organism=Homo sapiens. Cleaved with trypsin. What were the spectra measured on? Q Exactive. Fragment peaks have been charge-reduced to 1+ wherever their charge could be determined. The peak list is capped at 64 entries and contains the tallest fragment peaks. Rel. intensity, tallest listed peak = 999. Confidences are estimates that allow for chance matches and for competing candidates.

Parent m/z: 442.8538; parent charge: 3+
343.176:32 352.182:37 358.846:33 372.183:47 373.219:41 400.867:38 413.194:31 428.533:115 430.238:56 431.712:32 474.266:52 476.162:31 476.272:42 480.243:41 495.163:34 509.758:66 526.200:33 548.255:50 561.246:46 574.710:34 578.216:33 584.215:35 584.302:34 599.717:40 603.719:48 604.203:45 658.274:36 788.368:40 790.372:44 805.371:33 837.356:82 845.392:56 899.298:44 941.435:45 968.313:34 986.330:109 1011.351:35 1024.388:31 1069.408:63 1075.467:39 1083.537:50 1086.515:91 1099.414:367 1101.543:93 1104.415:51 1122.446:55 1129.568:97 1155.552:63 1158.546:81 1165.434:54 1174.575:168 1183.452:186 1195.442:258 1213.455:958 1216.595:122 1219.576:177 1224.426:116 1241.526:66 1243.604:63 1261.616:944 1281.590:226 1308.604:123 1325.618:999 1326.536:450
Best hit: INISEGNC(cam)PER with a calcium ion in place of two protons (+37.947 Da); the site is not settled (prob. 0.90)
Assigned peaks:
| m/z | ion |
|---|---|
| 561.25 | y4 |
| 578.22 | b5-NH3 |
| 899.30 | y7 |
| 968.31 | y8-H2O |
| 986.33 | y8 |
| 1099.41 | y9 |
| 1195.44 | y10-H2O |
| 1213.46 | y10 |
| 1326.54 | parent |